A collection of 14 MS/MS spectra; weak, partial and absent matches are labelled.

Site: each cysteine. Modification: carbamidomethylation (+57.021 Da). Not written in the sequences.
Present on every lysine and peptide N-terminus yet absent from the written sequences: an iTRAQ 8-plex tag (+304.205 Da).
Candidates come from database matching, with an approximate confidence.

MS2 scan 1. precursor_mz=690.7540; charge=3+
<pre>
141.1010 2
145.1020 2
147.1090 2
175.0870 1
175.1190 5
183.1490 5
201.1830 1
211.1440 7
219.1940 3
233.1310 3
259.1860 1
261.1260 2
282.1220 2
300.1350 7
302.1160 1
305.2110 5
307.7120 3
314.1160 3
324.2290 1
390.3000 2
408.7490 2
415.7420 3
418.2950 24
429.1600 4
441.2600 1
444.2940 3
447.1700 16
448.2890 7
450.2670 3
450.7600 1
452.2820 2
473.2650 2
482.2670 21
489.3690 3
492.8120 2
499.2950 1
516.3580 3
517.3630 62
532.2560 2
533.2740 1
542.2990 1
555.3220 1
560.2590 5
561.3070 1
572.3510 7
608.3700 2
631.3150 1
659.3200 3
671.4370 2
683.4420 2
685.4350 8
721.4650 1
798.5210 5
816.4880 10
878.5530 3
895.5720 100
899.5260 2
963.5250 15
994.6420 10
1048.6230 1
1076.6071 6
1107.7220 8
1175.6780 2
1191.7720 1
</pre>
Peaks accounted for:
175.1190: y(1)
183.1490: internal PL-CO
211.1440: internal PL
233.1310: internal M[+15.9949]I-CO
261.1260: internal M[+15.9949]I
300.1350: internal PW[+15.9949]
305.2110: cleaved tag
324.2290: internal PLI
390.3000: a(1)
418.2950: b(1)
444.2940: y(4)
447.1700: internal PW[+15.9949]M[+15.9949]
448.2890: y(8)++
489.3690: a(2)
517.3630: b(2)
555.3220: y(5)-NH3
572.3510: y(5)
659.3200: internal PW[+15.9949]M[+15.9949]IV
685.4350: y(6)
798.5210: y(7)
816.4880: b(4)
878.5530: y(8)-NH3
895.5720: y(8)
899.5260: b(5)-CH4SO
963.5250: b(5)
994.6420: y(9)
1076.6071: b(6)
1107.7220: y(10)
1175.6780: b(7)
Potential peptides: {"IVPW[+15.9949]M[+15.9949]IVPLIQGVLR": "likely, 70%", "IVP[+15.9949]WM[+15.9949]IVPLIQGVLR": "unlikely, 5%"}

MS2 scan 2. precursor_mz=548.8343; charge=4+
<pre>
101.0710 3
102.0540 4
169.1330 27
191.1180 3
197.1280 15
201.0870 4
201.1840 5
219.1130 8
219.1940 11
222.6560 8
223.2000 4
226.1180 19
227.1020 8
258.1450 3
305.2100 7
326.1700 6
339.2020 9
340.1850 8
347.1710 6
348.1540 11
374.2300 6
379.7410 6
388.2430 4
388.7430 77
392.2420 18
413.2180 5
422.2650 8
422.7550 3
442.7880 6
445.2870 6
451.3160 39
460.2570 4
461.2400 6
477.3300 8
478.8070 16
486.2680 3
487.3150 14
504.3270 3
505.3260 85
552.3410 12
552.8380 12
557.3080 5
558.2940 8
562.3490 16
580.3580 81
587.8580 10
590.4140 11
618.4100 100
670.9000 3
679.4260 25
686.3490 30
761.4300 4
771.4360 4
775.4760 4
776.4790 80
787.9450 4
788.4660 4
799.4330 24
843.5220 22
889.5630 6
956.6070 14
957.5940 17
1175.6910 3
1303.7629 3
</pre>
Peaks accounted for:
101.0710: Q immonium
102.0540: E immonium
169.1330: internal PV-CO
191.1180: internal FA-CO
197.1280: internal PV
219.1130: internal FA
226.1180: internal PQ
305.2100: cleaved tag
326.1700: internal PVE
339.2020: internal LPQ
347.1710: internal FAQ
379.7410: y(4)-H2O++
388.7430: y(4)++
392.2420: b(1)
445.2870: y(5)++
451.3160: y(1)
460.2570: internal QIFA
477.3300: a(2)
486.2680: internal PQIF
487.3150: b(2)-H2O
505.3260: b(2)
557.3080: internal PQIFA
562.3490: y(2)-H2O
580.3580: y(2)
590.4140: a(3)
618.4100: b(3)
679.4260: y(3)
776.4790: y(4)
843.5220: b(5)
889.5630: y(5)
956.6070: b(6)
Potential peptides: {"SLLPQIFAQLPVEK with an M+1 precursor": "possible, 50%", "SLLPQIFAQ[+0.9840]LPVEK": "possible, 40%"}
Organism: Phaeodactylum tricornutum

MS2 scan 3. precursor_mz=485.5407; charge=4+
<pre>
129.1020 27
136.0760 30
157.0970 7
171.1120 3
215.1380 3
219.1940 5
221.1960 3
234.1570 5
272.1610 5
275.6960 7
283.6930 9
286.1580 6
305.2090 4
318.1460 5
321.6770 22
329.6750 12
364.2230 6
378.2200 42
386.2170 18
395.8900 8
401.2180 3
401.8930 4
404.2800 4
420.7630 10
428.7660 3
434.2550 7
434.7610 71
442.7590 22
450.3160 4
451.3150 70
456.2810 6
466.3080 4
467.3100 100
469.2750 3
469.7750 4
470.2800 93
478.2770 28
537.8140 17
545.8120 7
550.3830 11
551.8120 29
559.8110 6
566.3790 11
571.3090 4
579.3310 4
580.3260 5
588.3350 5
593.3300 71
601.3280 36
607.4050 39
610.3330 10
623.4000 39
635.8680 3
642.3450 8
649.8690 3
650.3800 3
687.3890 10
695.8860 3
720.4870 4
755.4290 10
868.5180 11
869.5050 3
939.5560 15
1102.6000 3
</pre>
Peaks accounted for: no ion series assigned
Potential peptides: no reliable match

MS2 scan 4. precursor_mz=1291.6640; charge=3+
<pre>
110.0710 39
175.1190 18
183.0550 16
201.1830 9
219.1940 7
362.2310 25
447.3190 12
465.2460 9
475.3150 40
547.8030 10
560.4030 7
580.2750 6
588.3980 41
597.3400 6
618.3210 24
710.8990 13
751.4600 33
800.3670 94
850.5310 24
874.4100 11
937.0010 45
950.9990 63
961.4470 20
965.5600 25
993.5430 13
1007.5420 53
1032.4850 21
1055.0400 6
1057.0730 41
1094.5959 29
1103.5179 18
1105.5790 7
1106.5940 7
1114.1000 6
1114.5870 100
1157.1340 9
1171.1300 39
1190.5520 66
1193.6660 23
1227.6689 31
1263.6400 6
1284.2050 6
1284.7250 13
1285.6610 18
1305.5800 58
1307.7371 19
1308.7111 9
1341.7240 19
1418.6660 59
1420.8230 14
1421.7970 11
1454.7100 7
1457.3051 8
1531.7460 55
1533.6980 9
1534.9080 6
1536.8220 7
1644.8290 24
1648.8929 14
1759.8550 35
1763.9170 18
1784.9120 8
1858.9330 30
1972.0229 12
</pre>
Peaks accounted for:
110.0710: H immonium
175.1190: y(1)
362.2310: b(1)
447.3190: a(2)
465.2460: internal DHLV
475.3150: b(2)
560.4030: a(3)
588.3980: b(3)
751.4600: b(4)
850.5310: b(5)
950.9990: b(14)++
965.5600: b(6)
1007.5420: b(15)++
1057.0730: b(16)++
1094.5959: b(7)
1105.5790: b(17)-H2O++
1114.5870: b(17)++
1171.1300: b(18)++
1193.6660: b(8)
1227.6689: b(19)++
1284.2050: b(20)++
1285.6610: p-H2O+++
1341.7240: b(21)++
1454.7100: y(26)++
1648.8929: b(12)
1763.9170: b(13)
Potential peptides: {"GLLYVDEVNLLDDHLVDILLDSAASGWNTVE[+14.0157]R": "unlikely, 35%", "GLLYVDEVNLLDDHLVDILLD[+14.0157]SAASGWNTVER": "unlikely, 5%"}

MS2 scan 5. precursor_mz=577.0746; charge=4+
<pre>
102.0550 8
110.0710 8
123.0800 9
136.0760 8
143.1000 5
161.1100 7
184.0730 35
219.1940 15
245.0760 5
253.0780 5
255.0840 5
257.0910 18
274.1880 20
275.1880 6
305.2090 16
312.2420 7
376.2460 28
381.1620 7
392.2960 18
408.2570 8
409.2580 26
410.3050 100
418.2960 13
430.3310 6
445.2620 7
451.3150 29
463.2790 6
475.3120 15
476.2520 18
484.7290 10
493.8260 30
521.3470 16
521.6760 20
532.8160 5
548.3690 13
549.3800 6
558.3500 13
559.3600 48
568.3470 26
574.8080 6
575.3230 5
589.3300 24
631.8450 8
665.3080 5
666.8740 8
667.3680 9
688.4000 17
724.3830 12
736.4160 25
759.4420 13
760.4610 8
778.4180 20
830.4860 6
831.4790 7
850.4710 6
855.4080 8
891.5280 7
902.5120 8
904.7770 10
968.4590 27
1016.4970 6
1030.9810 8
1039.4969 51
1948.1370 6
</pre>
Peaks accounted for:
102.0550: E immonium
274.1880: y(2)
418.2960: b(1)
475.3120: b(2)
476.2520: y(4)
548.3690: a(3)
558.3500: b(3)-H2O
589.3300: y(5)
688.4000: y(6)
759.4420: y(7)
778.4180: b(5)
830.4860: y(8)
Potential peptides: {"LGTSDLQELAAAAAVISDVR with an M+1 precursor": "probable, 90%"}
Chemical formula: C92[13C]7H170N27[15N]O34
Organism: Phaeodactylum tricornutum
Order not shown by the fragments: T3-D5, L6-A12, S17-D18, V19-R20

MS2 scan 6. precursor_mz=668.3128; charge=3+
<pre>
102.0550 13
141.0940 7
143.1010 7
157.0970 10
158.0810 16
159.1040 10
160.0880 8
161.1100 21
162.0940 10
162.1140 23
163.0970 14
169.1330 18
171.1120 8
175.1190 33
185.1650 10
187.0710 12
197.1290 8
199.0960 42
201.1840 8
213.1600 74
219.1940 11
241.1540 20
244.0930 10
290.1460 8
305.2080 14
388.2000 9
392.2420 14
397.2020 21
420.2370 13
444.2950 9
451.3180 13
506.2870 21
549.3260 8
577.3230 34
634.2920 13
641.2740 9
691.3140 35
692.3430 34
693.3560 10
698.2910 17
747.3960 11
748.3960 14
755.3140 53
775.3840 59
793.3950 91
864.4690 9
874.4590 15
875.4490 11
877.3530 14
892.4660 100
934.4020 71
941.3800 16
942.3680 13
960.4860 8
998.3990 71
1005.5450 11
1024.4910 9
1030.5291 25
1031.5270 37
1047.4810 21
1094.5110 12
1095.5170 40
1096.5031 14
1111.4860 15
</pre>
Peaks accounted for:
102.0550: E immonium
171.1120: internal IG
175.1190: y(1)
185.1650: internal VI-CO
187.0710: internal AN[+0.9840]
213.1600: internal VI
244.0930: internal GGE
290.1460: y(2)
392.2420: b(1)
506.2870: b(2)
549.3260: a(3)
577.3230: b(3)
634.2920: y(6)-CH4SO
641.2740: y(5)
691.3140: y(7)-CH4SO
692.3430: b(4)
698.2910: y(6)
755.3140: y(7)
775.3840: b(5)-H2O
793.3950: b(5)
864.4690: a(6)
874.4590: b(6)-H2O
875.4490: b(6)-NH3
892.4660: b(6)
934.4020: y(10)-CH4SO
941.3800: y(9)
998.3990: y(10)
1005.5450: b(7)
1047.4810: y(11)-CH4SO
1111.4860: y(11)
Potential peptides: {"SNAN[+0.9840]TVIGGEGGGFM[+15.9949]DR": "confident, 99%"}
Chemical formula: C75[13C]7H131N24[15N]O31S
Mass error: -10.1 ppm
Organism: Phaeodactylum tricornutum
Order not shown by the fragments: G9-E10, G13-M15

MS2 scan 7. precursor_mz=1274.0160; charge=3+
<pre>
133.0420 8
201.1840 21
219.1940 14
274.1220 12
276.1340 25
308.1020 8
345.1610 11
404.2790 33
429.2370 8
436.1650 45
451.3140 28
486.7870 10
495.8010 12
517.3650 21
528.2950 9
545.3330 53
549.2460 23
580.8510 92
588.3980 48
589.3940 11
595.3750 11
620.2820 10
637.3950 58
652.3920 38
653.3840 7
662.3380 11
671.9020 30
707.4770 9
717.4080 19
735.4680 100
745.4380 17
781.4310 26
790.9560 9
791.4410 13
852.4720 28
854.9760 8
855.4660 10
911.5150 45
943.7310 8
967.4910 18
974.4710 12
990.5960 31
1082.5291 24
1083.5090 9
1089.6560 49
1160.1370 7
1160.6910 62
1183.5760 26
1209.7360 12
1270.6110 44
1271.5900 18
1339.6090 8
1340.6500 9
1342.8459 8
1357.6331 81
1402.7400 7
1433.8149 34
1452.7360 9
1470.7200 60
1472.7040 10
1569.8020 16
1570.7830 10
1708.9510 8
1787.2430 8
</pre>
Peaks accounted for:
133.0420: C(cam) immonium
274.1220: internal LC
276.1340: internal FQ
345.1610: internal ALC
404.2790: b(1)
429.2370: internal IISD
436.1650: internal CFQ
451.3140: y(1)
517.3650: b(2)
549.2460: internal LCFQ
588.3980: b(3)
595.3750: y(3)
652.3920: y(4)
707.4770: a(4)
735.4680: b(4)
781.4310: y(5)
852.4720: y(6)
967.4910: y(7)
990.5960: b(7)
1082.5291: y(8)
1089.6560: b(8)
1160.6910: b(9)
1183.5760: y(9)
1270.6110: y(10)
1339.6090: y(11)-H2O
1357.6331: y(11)
1433.8149: b(11)
1452.7360: y(12)-H2O
1470.7200: y(12)
1569.8020: y(13)
1708.9510: b(13)
Potential peptides: {"VLAFPSAVALCFQIISDLVISSTDDAEGGSK with an M+1 precursor": "confident, 99%"}
Chemical formula: C156[13C]14H276N40[15N]2O54S
Organism: Phaeodactylum tricornutum
Order not shown by the fragments: P5-A7, L10-C11, F12-Q13, I14-L18, G29-S30

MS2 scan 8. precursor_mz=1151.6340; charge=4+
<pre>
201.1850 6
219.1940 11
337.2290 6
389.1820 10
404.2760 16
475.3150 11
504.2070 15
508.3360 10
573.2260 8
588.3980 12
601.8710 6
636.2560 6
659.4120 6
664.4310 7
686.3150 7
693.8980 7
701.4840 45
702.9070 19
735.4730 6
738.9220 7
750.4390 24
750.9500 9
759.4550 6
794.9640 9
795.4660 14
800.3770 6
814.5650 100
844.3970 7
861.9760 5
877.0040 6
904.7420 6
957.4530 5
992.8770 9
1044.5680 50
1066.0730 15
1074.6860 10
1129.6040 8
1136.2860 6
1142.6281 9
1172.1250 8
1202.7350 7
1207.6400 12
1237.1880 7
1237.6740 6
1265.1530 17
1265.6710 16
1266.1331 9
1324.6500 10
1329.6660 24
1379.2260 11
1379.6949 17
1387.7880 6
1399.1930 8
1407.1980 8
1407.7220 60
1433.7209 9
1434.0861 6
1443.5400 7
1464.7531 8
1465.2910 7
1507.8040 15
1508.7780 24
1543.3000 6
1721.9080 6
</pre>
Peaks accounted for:
389.1820: internal PYQ
475.3150: b(2)
504.2070: internal PYQD
508.3360: y(2)
588.3980: b(3)
701.4840: b(4)
738.9220: y(7)++
795.4660: y(8)++
814.5650: b(5)
877.0040: y(9)++
1044.5680: y(6)
1074.6860: b(7)
1172.1250: y(14)++
1202.7350: b(8)
1207.6400: y(15)++
1265.1530: y(16)++
1329.6660: y(17)++
1379.2260: y(18)++
1387.7880: b(10)-NH3
1399.1930: y(19)-NH3++
1407.7220: y(19)++
1543.3000: y(22)++
Potential peptides: {"AVLILPYQDSLASLGVEDANVFDDYLKPYFEGK with an M+1 precursor": "confident, 98%"}
Chemical formula: C193[13C]21H329N46[15N]3O62
Organism: Phaeodactylum tricornutum
Order not shown by the fragments: A1-V2, P6-Y7, D9-L11, A12-L14, N20-D24, P28-E31, G32-K33

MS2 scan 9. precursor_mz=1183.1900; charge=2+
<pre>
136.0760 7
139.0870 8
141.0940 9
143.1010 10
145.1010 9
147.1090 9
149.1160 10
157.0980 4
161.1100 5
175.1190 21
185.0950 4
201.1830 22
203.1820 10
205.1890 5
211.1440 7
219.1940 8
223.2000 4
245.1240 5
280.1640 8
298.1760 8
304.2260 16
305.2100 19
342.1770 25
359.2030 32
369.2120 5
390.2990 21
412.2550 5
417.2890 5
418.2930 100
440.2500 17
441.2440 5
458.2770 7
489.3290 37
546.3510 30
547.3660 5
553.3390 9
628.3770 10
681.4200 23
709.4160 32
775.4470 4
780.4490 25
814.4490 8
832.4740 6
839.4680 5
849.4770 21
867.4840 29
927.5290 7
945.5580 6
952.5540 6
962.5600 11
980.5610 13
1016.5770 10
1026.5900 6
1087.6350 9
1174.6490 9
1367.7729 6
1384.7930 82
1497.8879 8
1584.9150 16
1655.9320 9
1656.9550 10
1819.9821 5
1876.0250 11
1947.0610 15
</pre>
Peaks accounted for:
136.0760: Y immonium
175.1190: y(1)
211.1440: internal IP
245.1240: y(2)-NH3
280.1640: internal SIP-H2O
298.1760: internal SIP
305.2100: cleaved tag
342.1770: y(3)-NH3
359.2030: y(3)
369.2120: internal ASIP
390.2990: a(1)
418.2930: b(1)
440.2500: internal PLSAA
441.2440: y(4)-NH3
458.2770: y(4)
489.3290: b(2)
546.3510: b(3)
553.3390: y(5)-H2O
628.3770: y(6)
681.4200: a(4)
709.4160: b(4)
775.4470: y(7)
780.4490: b(5)
814.4490: y(8)-H2O
832.4740: y(8)
849.4770: b(6)-H2O
867.4840: b(6)
927.5290: y(9)-H2O
945.5580: y(9)
962.5600: b(7)-H2O
980.5610: b(7)
1016.5770: y(10)
1087.6350: y(11)
1174.6490: y(12)
1367.7729: y(14)-NH3
1384.7930: y(14)
1497.8879: y(15)
1584.9150: y(16)
1655.9320: y(17)
1876.0250: y(19)
1947.0610: y(20)
Potential peptides: {"LAGYASIPLSAALGFGLVPSR with an M+1 precursor": "confident, 99%"}
Chemical formula: C103[13C]7H178N27[15N]O29
Organism: Phaeodactylum tricornutum
Order not shown by the fragments: P8-L9, G16-L17, P19-S20

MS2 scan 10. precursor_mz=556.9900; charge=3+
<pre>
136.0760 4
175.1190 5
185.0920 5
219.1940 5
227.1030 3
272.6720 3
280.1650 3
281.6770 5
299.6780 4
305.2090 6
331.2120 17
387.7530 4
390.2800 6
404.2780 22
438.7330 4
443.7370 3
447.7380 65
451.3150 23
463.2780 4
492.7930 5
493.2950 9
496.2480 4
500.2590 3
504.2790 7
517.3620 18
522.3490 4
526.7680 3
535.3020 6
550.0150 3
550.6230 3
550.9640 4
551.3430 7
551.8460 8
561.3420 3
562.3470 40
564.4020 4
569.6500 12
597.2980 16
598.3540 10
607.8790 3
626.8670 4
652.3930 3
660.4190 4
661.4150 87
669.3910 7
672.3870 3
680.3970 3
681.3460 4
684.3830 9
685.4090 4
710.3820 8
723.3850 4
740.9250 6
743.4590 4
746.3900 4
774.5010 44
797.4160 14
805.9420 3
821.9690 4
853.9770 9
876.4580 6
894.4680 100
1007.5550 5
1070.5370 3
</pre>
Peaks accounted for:
136.0760: Y immonium
175.1190: y(1)
185.0920: internal PS
438.7330: y(8)-H2O++
447.7380: y(8)++
463.2780: b(2)
496.2480: y(4)
504.2790: y(9)++
562.3470: b(3)
597.2980: y(5)
661.4150: b(4)
710.3820: y(6)
774.5010: b(5)
797.4160: y(7)
876.4580: y(8)-H2O
894.4680: y(8)
1007.5550: y(9)
Potential peptides: {"GTVVIPSITYSAR with an M+1 precursor": "confident, 99%"}
Chemical formula: C68[13C]7H126N19[15N]O22
Organism: Phaeodactylum tricornutum
Order not shown by the fragments: G1-T2, Y10-A12

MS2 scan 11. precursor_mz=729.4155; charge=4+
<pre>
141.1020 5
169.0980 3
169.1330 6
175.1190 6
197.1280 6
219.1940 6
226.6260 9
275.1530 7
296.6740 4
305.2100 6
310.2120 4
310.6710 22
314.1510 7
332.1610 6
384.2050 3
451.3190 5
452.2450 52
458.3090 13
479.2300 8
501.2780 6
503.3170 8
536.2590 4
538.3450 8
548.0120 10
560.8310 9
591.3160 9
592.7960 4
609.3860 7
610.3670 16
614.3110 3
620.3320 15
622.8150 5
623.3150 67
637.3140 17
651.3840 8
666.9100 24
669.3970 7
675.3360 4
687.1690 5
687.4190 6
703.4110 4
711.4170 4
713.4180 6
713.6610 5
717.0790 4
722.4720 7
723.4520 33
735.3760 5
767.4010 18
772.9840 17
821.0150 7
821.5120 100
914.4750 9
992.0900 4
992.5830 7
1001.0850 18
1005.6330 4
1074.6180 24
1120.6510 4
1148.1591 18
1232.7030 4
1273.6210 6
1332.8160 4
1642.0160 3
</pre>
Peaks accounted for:
141.1020: internal PA-CO
169.0980: internal PA
169.1330: internal PV-CO
175.1190: y(1)
197.1280: internal PV
305.2100: cleaved tag
310.2120: internal PVI
452.2450: b(1)
458.3090: y(4)
503.3170: y(6)++
548.0120: y(12)+++
560.8310: y(7)++
610.3670: y(8)++
620.3320: b(3)
666.9100: y(9)++
703.4110: b(4)-CH4SO
713.4180: p-CH4SO++++
723.4520: y(10)++
767.4010: b(4)
772.9840: y(11)++
821.5120: y(12)++
914.4750: b(5)
992.0900: y(15)-H2O++
992.5830: y(15)-NH3++
1001.0850: y(15)++
1005.6330: y(6)
1074.6180: y(16)++
1120.6510: y(7)
1148.1591: y(17)++
1273.6210: b(8)
1332.8160: y(9)
1642.0160: y(12)
Potential peptides: {"M[+15.9949]PAFFET[-18.0106]FPVILVDKDGIIR": "likely, 70%", "M[+15.9949]PAFFE[-18.0106]TFPVILVDKDGIIR": "unlikely, 20%"}
Organism: Phaeodactylum tricornutum

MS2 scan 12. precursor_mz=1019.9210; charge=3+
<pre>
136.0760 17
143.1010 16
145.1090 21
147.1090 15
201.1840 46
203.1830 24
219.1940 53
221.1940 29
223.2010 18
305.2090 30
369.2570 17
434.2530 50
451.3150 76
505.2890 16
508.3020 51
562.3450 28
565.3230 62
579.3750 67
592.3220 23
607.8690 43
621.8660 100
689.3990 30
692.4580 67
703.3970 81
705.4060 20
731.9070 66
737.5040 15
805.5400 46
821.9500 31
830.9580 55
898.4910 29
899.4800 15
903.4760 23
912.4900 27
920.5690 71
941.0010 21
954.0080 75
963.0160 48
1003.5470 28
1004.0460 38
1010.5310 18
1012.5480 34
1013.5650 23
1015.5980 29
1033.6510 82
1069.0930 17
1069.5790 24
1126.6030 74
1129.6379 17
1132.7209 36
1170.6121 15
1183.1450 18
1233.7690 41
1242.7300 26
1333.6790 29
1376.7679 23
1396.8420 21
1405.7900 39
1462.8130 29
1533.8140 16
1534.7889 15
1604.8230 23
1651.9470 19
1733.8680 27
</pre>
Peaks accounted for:
136.0760: Y immonium
305.2090: cleaved tag
369.2570: b(1)++
451.3150: y(1)
508.3020: b(3)++
562.3450: y(2)-NH3
565.3230: b(4)++
579.3750: y(2)
621.8660: b(5)++
692.4580: y(3)
703.3970: b(6)++
731.9070: b(7)++
737.5040: b(1)
805.5400: y(4)
821.9500: b(9)-H2O++
830.9580: b(9)++
903.4760: b(10)-H2O++
912.4900: b(10)++
920.5690: y(5)
954.0080: b(11)-H2O++
963.0160: b(11)++
1003.5470: b(12)-H2O++
1004.0460: b(12)-H2O++ isotope
1012.5480: b(12)++
1015.5980: b(3)
1033.6510: y(6)
1069.0930: b(13)++
1126.6030: b(14)++
1129.6379: b(4)
1132.7209: y(7)
1183.1450: b(15)++
1233.7690: y(8)
1242.7300: b(5)
1396.8420: y(9)
1405.7900: b(6)
1462.8130: b(7)
1651.9470: y(12)
Potential peptides: {"KYDNLYGPTYTVLDLLQK with an M+1 precursor": "confident, 99%"}
Chemical formula: C121[13C]21H226N31[15N]3O39
Organism: Phaeodactylum tricornutum
Order not shown by the fragments: Y2-D3, P8-T9

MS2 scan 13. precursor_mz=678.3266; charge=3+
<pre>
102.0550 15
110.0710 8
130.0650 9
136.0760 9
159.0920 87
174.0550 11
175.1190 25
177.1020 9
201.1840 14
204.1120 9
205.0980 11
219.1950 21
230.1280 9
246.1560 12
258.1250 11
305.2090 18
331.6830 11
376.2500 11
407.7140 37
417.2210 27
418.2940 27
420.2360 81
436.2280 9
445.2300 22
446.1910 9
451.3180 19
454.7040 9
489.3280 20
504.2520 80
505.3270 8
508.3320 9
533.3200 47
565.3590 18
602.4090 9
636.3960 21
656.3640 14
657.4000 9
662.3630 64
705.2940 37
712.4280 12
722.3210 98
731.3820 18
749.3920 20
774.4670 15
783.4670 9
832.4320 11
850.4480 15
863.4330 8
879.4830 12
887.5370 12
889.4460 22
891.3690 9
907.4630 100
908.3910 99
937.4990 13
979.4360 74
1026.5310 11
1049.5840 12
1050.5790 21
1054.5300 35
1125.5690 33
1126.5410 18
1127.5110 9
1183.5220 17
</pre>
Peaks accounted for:
102.0550: E immonium
159.0920: W immonium
175.1190: y(1)
177.1020: internal GF-CO
205.0980: internal GF
230.1280: internal AW-CO
246.1560: y(2)
258.1250: internal AW
305.2090: cleaved tag
417.2210: y(4)
420.2360: b(1)
446.1910: y(7)-NH3++
454.7040: y(7)++
504.2520: y(5)
505.3270: a(2)
533.3200: b(2)
662.3630: b(3)
705.2940: y(6)-NH3
722.3210: y(6)
731.3820: b(4)-H2O
749.3920: b(4)
832.4320: b(5)-H2O
850.4480: b(5)
889.4460: b(6)-H2O
891.3690: y(7)-NH3
907.4630: b(6)
908.3910: y(7)
979.4360: y(8)
1026.5310: a(7)
1054.5300: b(7)
1125.5690: b(8)
1183.5220: y(10)
Potential peptides: {"DIESTGFAWW[+31.9898]SGNAR": "probable, 90%"}
Chemical formula: C83[13C]7H129N24[15N]O29
Mass error: -0.7 ppm
Organism: Phaeodactylum tricornutum
Order not shown by the fragments: G12-N13

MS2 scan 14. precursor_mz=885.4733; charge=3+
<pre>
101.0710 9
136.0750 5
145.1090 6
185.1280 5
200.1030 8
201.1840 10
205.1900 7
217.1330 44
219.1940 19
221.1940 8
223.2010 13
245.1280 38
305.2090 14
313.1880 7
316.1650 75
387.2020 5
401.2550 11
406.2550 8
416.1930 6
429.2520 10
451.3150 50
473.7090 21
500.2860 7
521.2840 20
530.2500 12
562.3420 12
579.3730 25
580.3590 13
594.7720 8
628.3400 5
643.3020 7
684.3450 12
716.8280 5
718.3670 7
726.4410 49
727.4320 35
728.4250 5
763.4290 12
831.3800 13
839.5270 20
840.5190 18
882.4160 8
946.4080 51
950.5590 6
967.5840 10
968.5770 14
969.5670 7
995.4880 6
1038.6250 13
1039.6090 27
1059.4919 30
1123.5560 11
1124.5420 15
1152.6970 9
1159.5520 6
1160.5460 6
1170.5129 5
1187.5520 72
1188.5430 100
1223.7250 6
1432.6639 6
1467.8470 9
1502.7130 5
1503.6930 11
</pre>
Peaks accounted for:
101.0710: Q immonium
136.0750: Y immonium
185.1280: internal AI
200.1030: internal AQ
217.1330: internal PF-CO
245.1280: internal PF
305.2090: cleaved tag
313.1880: internal IAQ
316.1650: internal PFA
406.2550: b(1)
451.3150: y(1)
500.2860: internal PFAIA
521.2840: b(2)
562.3420: y(2)-NH3
579.3730: y(2)
628.3400: internal PFAIAQ
684.3450: b(3)
726.4410: y(3)
831.3800: b(4)
839.5270: y(4)
882.4160: b(5)-CH4SO
946.4080: b(5)
950.5590: y(5)-NH3
967.5840: y(5)
995.4880: b(6)-CH4SO
1038.6250: y(6)
1059.4919: b(6)
1124.5420: b(7)-CH4SO
1160.5460: a(7)
1170.5129: b(7)-H2O
1188.5430: b(7)
1432.6639: b(9)
1503.6930: b(10)
Potential peptides: {"TDYM[+15.9949]DLQ[+0.9840]PFAIAQLFQK": "possible, 60%", "TDYM[+15.9949]DLQPFAIAQ[+0.9840]LFQK": "unlikely, 30%"}
Organism: Phaeodactylum tricornutum

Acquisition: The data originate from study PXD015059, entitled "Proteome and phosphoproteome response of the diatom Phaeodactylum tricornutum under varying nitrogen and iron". Biological source: Phaeodactylum tricornutum. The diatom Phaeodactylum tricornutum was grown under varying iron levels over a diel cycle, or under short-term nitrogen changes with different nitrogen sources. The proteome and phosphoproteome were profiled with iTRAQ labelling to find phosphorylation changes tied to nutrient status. Proteins were cut into peptides with trypsin. The spectra were recorded on LTQ Orbitrap Velos.